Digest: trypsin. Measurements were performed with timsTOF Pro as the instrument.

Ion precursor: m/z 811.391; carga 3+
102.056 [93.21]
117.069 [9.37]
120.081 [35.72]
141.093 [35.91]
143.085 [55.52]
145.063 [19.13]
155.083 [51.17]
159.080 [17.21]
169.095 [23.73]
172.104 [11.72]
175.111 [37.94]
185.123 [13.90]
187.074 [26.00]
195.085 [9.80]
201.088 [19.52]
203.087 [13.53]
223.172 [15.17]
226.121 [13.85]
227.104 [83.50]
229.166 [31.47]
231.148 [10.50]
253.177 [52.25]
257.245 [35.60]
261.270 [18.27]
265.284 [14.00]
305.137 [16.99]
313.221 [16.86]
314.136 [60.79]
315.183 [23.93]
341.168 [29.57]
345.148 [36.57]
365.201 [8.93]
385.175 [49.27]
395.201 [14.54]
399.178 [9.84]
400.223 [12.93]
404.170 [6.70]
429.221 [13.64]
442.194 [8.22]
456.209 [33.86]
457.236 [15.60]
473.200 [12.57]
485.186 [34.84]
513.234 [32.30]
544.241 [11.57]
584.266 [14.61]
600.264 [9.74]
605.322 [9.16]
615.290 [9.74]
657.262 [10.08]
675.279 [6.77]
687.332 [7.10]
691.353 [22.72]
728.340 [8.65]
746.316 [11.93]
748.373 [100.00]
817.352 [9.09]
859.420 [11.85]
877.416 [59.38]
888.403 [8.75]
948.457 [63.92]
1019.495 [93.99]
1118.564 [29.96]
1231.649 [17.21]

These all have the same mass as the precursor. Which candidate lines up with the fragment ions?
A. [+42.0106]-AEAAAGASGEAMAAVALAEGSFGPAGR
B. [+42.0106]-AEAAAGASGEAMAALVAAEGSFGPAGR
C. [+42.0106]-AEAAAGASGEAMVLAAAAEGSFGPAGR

Option B. Ion matches (b and y): 11 for A, 13 for B and 11 for C.

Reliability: near certain
Fragment assignments: 748.373 (y8) | 1019.495 (y11) | 102.056 (E immonium) | 948.457 (y10) | 314.136 (b3) | 877.416 (y9) | 385.175 (b4) | 120.081 (F immonium) | 456.209 (b5) | 513.234 (b6) | 1118.564 (y12) | 691.353 (y7) | 1231.649 (y13) | 584.266 (b7) | 226.121 (internal GPA) | 400.223 (y4) | 859.420 (y9-H2O)